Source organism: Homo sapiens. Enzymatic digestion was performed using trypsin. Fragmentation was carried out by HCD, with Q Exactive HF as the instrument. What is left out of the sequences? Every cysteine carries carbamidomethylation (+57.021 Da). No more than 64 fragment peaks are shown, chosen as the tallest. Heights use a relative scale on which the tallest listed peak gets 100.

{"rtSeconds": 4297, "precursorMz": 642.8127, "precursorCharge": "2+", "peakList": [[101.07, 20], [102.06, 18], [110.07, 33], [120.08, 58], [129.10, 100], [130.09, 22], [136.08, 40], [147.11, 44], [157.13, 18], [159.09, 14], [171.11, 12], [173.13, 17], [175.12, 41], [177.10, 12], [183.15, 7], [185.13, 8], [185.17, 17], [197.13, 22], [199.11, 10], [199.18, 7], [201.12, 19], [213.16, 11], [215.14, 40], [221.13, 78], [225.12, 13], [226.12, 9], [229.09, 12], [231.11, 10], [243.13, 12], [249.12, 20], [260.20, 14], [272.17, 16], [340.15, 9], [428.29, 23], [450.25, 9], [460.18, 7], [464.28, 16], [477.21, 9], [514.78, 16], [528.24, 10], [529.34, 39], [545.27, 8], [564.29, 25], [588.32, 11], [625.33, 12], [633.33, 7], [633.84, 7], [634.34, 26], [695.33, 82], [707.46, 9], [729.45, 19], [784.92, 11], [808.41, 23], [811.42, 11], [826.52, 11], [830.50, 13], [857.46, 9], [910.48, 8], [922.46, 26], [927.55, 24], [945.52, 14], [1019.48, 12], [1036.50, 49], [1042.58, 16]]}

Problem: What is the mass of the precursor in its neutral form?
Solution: Multiplying (m/z − 1.00728) by 2 gives a neutral mass of 1283.611 Da.

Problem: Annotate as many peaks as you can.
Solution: y1 +R 175.12, y3 +FQ 450.25, y4 +N 564.29, y5 +M 695.33, y6 +I 808.41, y7 +N 922.46, y8 +N 1036.50, b2 +TF 249.12, b4 +NN 477.21, y8-NH3 1019.48, b2-H2O 231.11, b4-NH3 460.18, a2 221.13, imm(Q) 101.07, imm(F) 120.08

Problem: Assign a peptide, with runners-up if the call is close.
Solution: TFNNIMNFQR
Probability correct: 99%

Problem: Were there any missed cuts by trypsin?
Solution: No missed cleavages.

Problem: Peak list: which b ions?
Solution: b2 and b4.

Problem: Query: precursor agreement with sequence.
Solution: Calculated m/z 642.8113 implies an error of +2.1 ppm.